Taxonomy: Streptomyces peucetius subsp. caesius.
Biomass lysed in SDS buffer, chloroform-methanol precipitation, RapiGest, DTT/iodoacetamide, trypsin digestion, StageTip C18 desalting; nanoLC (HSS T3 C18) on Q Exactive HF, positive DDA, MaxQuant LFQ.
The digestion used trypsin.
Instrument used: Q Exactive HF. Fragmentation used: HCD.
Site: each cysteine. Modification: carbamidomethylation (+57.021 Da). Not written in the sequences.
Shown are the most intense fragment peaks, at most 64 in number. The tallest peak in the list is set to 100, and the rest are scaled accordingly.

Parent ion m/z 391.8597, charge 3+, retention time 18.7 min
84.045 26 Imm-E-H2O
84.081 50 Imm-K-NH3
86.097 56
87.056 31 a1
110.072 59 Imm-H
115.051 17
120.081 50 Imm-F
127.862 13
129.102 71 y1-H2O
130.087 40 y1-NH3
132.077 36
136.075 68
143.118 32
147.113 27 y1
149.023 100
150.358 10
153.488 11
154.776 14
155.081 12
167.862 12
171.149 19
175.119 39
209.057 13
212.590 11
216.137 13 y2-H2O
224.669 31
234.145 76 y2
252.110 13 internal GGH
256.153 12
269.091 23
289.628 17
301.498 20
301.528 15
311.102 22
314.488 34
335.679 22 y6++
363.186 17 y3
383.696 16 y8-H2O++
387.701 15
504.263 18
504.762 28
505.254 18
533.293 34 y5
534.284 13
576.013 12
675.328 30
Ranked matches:
* NQFGGHAVESK 0.99
PTMs: none
Calculated monoisotopic mass: 1172.5574 Da
Share of listed intensity explained: 41%
Backbone bonds with an ion: 5 of 10
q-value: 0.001
Protein: Decarboxylating 6-phosphogluconate dehydrogenase (gnd, A0ABY6I8G8)
Taxon: Streptomyces peucetius
Precursor neutral mass: 1172.557 Da
Order not shown by the fragments: N1-G5, A7-V8